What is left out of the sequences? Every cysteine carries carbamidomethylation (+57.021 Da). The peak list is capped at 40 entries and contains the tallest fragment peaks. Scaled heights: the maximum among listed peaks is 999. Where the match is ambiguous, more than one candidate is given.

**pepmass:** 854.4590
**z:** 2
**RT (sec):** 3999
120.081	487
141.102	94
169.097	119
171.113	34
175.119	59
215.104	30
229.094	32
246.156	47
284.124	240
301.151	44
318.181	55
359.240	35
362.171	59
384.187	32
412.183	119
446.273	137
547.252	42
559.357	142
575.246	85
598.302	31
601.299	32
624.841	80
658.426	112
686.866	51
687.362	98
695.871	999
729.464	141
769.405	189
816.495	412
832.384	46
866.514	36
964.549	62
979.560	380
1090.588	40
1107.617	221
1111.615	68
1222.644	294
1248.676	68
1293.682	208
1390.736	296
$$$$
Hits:
* LGFPADQYSAVLSLAR (99%)
Precursor error: +2.5 ppm
Explained intensity: 89%
Backbone bonds with an ion: 14 of 15
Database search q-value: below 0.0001
Protein's organism: Photorhabdus laumondii
Observed mass: 1706.903 Da
Explained peaks:
695.871 y13²⁺
120.081 imm. F
816.495 y8
979.560 y9
1390.736 y13
1222.644 y11
284.124 int PAD
1107.617 y10
1293.682 y12
769.405 y14²⁺
559.357 y5
729.464 y7
446.273 y4
169.097 int PA
412.183 int PADQ
658.426 y6
687.362 y13-NH3²⁺
141.102 int PA-CO
575.246 int PADQY
175.119 y1
318.181 b3
686.866 y13-H2O²⁺
246.156 y2
1090.588 y10-NH3
359.240 y3
171.113 b2
601.299 b6
Probably co-isolated: DVFVHFSAIQITGFK/2 at m/z 854.96, with b2 215.104, b3 362.171, b5 598.302, y9 964.549, y10 1111.615, y11 1248.676

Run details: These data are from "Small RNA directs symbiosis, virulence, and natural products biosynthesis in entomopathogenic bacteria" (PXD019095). The sample was obtained from Photorhabdus laumondii. Digestion protease: trypsin. The instrument was Q Exactive.